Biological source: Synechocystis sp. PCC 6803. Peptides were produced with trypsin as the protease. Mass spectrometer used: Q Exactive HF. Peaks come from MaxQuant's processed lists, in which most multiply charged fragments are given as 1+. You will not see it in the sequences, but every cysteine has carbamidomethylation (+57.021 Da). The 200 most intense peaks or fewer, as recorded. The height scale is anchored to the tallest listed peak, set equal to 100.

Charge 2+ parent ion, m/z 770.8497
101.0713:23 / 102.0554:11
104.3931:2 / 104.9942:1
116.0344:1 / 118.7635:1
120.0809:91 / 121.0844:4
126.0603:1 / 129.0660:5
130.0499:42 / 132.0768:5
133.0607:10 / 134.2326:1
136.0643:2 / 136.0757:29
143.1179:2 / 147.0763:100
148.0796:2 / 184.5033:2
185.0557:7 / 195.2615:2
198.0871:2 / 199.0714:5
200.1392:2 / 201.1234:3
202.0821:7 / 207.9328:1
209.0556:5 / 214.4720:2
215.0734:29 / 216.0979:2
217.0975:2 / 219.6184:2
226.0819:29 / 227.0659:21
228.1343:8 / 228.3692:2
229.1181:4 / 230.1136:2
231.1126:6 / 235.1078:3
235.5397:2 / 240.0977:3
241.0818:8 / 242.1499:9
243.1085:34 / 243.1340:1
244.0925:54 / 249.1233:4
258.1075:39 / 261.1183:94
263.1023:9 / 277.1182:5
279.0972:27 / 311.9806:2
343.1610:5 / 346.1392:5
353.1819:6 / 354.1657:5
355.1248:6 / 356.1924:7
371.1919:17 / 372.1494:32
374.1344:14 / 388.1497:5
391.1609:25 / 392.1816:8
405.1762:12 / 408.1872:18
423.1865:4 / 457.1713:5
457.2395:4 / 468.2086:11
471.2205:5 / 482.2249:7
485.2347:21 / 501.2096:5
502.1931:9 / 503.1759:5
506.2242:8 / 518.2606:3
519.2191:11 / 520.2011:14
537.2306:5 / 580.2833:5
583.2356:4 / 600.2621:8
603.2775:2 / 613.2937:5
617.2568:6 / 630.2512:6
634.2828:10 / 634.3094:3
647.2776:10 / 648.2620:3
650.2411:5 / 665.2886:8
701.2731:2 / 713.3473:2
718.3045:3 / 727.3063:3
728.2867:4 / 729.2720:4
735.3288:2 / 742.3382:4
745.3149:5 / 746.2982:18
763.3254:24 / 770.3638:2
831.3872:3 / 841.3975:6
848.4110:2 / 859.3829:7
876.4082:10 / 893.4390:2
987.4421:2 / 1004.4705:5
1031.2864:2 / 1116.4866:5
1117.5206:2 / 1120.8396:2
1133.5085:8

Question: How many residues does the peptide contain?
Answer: A total of 12 residues.

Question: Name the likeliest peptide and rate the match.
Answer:
* YDINQEIQEFNQ (0.99)

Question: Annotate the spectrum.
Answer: {"147.0763": "y1", "261.1183": "y2", "120.0809": "imm F", "244.0925": "y2-NH3", "130.0499": "y1-NH3", "258.1075": "QE internal", "243.1085": "y2-H2O", "372.1494": "NQE internal", "136.0757": "imm Y", "279.0972": "b2", "391.1609": "y3-NH3", "763.3254": "b6", "101.0713": "imm Q", "485.2347": "INQE internal", "408.1872": "y3", "746.2982": "b6-NH3", "371.1919": "QEI internal", "520.2011": "y4-NH3", "405.1762": "QEF internal", "102.0554": "imm E", "519.2191": "y4-H2O", "876.4082": "b7", "647.2776": "y5-H2O", "634.2828": "b5", "242.1499": "IQ internal", "392.1816": "b3", "506.2242": "b4", "228.1343": "IN internal", "1133.5085": "b9", "665.2886": "y5", "356.1924": "INQ internal", "859.3829": "b7-NH3", "617.2568": "b5-NH3", "353.1819": "QEI-H2O internal", "1004.4705": "b8", "277.1182": "EF internal", "745.3149": "b6-H2O", "537.2306": "y4", "129.0660": "y1-H2O", "1116.4866": "b9-NH3", "343.1610": "DIN internal", "471.2205": "DINQ internal", "121.0844": "imm F M+1", "249.1233": "EF-CO internal", "229.1181": "DI internal", "518.2606": "IQEF internal", "240.0977": "QE-H2O internal", "648.2620": "y5-NH3", "201.1234": "DI-CO internal", "987.4421": "b8-NH3", "848.4110": "a7", "735.3288": "a6", "230.1136": "QE-CO internal", "148.0796": "y1 M+1", "200.1392": "IN-CO internal", "243.1340": "EI internal"}

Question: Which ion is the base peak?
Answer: At m/z 147.0763: y1, corresponding to the last residue (Q), charge 1+.

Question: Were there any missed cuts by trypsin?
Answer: None.

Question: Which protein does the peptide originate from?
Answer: Cytochrome b559 subunit alpha (psbE, P09190), residues 70 to 81.